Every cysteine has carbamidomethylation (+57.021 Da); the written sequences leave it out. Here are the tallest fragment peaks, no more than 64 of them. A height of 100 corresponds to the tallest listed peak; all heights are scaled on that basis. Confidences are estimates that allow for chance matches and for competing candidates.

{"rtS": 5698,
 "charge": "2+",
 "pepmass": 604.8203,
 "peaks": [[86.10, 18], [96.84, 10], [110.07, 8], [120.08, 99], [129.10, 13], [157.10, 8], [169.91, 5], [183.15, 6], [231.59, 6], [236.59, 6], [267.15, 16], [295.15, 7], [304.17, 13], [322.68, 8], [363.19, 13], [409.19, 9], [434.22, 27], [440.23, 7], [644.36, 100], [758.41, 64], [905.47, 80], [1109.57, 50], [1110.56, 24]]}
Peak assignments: 363.19 y3, 434.22 y4, 644.36 y6, 322.68 y6^2+, 758.41 y7, 905.47 y8, 1109.57 y10, 157.10 b2, 304.17 b3, 129.10 a2, 267.15 int. FF-CO, 295.15 int. FF, 86.10 immonium L/I, 120.08 immonium F
Top hit: VGFFNPIASEK (confident, 99%)
PTMs: none
Elemental formula: C57H85N13O16
Precursor error: +1.9 ppm
Backbone bonds with an ion: 7 of 10
Observed mass: 1207.626 Da

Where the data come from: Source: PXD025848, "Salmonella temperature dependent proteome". The sample comes from Salmonella enterica subsp. enterica serovar Typhimurium str. 14028S. Conditions of this sample: strain: 14028s (NCTC 12023); genotype: wild type; material: whole cell lysate; treatment: growth temperature 20 °C; medium: LB medium. The protease here was trypsin. Spectrometer: Q Exactive.